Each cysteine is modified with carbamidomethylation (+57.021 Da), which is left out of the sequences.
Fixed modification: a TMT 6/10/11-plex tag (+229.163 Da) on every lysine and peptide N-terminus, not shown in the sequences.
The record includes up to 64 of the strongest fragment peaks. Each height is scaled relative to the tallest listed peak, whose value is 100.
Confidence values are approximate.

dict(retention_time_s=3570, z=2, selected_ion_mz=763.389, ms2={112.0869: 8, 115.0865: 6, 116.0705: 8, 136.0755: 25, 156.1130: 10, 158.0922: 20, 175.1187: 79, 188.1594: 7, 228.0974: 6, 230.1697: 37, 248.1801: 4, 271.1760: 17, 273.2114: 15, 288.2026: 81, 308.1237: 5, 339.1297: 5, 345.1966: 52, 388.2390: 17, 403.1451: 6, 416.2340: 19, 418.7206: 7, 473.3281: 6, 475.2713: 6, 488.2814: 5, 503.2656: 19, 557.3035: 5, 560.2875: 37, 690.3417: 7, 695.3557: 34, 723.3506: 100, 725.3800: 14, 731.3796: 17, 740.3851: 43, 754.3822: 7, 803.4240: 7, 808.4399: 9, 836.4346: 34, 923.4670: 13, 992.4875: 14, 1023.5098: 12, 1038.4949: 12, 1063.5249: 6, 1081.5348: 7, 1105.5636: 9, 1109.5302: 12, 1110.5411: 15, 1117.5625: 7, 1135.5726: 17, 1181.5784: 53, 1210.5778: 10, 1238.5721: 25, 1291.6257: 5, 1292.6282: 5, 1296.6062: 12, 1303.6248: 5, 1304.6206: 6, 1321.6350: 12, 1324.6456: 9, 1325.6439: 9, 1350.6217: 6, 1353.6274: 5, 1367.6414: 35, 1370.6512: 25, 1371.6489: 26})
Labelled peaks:
ion	m/z
y1	175.1187
y2	288.2026
y4	488.2814
y6	690.3417
y7	803.4240
y9	1023.5098
y10	1110.5411
y11	1181.5784
b1	345.1966
b2	416.2340
b3	503.2656
b4	560.2875
b5	723.3506
b6	836.4346
b7	923.4670
b8	1038.4949
b9	1109.5302
b10	1238.5721
y1-NH3	158.0922
y2-NH3	271.1760
a2	388.2390
a3	475.2713
a5	695.3557
a6	808.4399
a9	1081.5348
a10	1210.5778
parent-H2O^2+	754.3822
internal SGY	308.1237
internal SS[Formyl]AE	403.1451
R-NH3 immonium	112.0869
Y immonium	136.0755
tag ion	230.1697
First choice: DASGYISS[Formyl]AELR
Est. probability: 0.75
Competing matches: DASGYIS[Formyl]SAELR, probability 0.15
Protein match: Myosin-2 essential light chain (Mlc-c, P54357) | Position in protein: 95-106 | Species: Drosophila melanogaster | Neutral mass: 1524.763 Da

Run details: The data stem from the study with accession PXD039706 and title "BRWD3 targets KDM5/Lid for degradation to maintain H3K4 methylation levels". The biological source of the sample is Drosophila melanogaster. Sample details: material: embryos; time: 18-24 h after egg laying; extract: anti-HA immunoprecipitation; mixed conditions: BRWD3-HA IP and Oregon-R control IP, 3 replicates each. The enzyme used for digestion was trypsin. Instrument = Orbitrap Fusion; fragmentation = HCD.